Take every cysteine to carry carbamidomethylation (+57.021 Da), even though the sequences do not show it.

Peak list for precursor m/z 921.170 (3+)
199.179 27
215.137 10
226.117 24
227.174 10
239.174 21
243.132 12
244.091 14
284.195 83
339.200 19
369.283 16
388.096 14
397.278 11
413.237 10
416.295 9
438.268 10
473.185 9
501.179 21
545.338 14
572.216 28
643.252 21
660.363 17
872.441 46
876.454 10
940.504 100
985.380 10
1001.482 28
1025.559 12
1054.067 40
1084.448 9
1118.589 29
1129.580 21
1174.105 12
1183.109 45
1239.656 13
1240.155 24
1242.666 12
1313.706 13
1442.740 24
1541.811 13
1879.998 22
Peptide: VALIEEGGIPQLVEALKEPDDELRK
ID confidence: 0.99
PTMs: none; Formula: C122H205N31O41; Calculated mass: 2760.4909 Da; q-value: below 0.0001; Observed mass: 2760.488 Da
Labelled peaks:
ion	m/z
int. LI-CO	199.179
int. IE-CO	215.137
int. PQ	226.117
int. LI	227.174
int. IE	243.132
int. EGG	244.091
b3	284.195
int. IPQ	339.200
a4	369.283
b4	397.278
int. LVEA	413.237
y3	416.295
int. PQLV	438.268
int. DDEL	473.185
y4	545.338
y5	660.363
y7	872.441
y16^2+	940.504
y8	1001.482
y18^2+	1025.559
y19^2+	1054.067
y20^2+	1118.589
y9	1129.580
y21-H2O^2+	1174.105
y21^2+	1183.109
y22^2+	1239.656
y22^2+ isotope	1240.155
y10	1242.666
y11	1313.706
y12	1442.740
y13	1541.811
y16	1879.998

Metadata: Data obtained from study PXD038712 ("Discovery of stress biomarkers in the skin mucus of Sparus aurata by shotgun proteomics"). In terms of species, the sample is from Sparus aurata. Sample conditions: material: skin mucus; treatment: hypoxia. The digesting enzyme was trypsin. Acquired on Q Exactive.